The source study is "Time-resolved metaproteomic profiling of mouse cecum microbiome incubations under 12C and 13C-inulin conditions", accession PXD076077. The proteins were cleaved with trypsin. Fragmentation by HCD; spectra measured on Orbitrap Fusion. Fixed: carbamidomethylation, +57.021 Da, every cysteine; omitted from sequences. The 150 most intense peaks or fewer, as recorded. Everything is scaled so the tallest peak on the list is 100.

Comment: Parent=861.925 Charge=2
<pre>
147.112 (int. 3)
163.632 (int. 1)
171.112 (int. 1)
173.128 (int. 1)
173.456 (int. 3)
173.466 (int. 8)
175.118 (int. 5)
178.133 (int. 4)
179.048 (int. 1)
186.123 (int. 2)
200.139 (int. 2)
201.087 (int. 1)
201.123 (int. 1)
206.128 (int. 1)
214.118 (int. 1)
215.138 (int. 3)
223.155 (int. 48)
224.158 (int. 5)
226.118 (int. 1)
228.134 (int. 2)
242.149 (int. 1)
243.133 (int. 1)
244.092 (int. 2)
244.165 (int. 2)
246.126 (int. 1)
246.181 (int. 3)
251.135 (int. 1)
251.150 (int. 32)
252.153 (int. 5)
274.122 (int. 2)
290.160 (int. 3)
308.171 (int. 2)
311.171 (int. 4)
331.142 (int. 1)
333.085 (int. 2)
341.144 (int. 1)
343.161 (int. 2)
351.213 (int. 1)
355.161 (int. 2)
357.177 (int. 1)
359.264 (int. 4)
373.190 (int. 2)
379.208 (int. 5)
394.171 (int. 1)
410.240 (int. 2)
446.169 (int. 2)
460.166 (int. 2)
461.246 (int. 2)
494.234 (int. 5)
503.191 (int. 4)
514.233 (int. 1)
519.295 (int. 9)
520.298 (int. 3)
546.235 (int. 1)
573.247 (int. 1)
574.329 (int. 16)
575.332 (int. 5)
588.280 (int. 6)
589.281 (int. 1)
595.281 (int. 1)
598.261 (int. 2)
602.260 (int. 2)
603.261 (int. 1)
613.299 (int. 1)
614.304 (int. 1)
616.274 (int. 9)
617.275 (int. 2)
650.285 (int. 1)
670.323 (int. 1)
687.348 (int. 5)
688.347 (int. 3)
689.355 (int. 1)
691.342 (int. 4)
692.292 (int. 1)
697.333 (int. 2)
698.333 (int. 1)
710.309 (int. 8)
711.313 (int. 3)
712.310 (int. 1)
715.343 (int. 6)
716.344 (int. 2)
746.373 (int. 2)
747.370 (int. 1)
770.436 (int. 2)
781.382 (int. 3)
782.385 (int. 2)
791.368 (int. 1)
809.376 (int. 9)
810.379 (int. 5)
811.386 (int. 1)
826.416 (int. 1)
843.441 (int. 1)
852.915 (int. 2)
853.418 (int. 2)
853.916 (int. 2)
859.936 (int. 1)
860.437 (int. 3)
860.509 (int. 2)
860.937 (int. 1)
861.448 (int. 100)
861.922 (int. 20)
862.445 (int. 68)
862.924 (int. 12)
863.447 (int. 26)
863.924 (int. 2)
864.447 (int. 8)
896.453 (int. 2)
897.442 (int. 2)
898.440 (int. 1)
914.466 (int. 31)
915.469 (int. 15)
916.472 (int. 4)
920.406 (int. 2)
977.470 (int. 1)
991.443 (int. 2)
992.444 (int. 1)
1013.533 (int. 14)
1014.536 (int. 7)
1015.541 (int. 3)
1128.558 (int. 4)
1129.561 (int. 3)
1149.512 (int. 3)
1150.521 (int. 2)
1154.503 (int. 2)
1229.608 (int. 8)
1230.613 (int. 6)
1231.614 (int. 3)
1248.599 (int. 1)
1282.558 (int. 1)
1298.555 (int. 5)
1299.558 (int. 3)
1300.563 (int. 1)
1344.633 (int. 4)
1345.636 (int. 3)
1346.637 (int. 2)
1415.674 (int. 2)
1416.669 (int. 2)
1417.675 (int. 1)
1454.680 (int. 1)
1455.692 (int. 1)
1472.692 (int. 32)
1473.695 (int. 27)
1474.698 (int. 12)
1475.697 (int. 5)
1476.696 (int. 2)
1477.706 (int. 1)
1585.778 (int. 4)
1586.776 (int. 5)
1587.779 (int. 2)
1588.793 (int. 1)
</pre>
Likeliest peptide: HIGADTDVPAGDIGTGAR (99%)
Modified residues: none | Intensity explained: 52%
Ion assignments:
ion	m/z
y1	175.118
y5	461.246
y6	574.329
y8	746.373
y10	914.466
y11	1013.533
y12	1128.558
y13	1229.608
y14	1344.633
y15	1415.674
y16	1472.692
y17	1585.778
b2	251.150
b3	308.171
b4	379.208
b5	494.234
b6	595.281
b7	710.309
b8	809.376
b10	977.470
b12	1149.512
y10-18	896.453
y10-17	897.442
y16-18	1454.680
b3-18	290.160
b7-18	692.292
b8-18	791.368
a2	223.155
a4	351.213
a8	781.382
precursor-18(2+)	852.915
precursor(2+)	861.922
internal IG	171.112
internal PAG	226.118
internal IGA	242.149
internal GAD	244.092
internal PAGD	341.144
internal GDIG	343.161
internal IGAD	357.177
a2+i	224.158
b2+i	252.153
y6+i	575.332
b7+i	711.313
b7+2i	712.310
y8+i	747.370
a8+i	782.385
b8+i	810.379
b8+2i	811.386
precursor-18(2+)+i	853.418
precursor-18(2+)+2i	853.916
y10-17+i	898.440
y10+i	915.469
y10+2i	916.472
y11+i	1014.536
y11+2i	1015.541
y12+i	1129.561
b12+i	1150.521
y13+i	1230.613
y13+2i	1231.614
y14+i	1345.636
y14+2i	1346.637
y15+i	1416.669
y15+2i	1417.675
y16-18+i	1455.692
y16+i	1473.695
y16+2i	1474.698
y16+3i	1475.697
y17+i	1586.776
y17+2i	1587.779
y17+3i	1588.793
Probably co-isolated: ELAEQYAAETSDQNR [z=2] - b2 243.133, y8 920.406, y9 991.443, y10 1154.503, y11 1282.558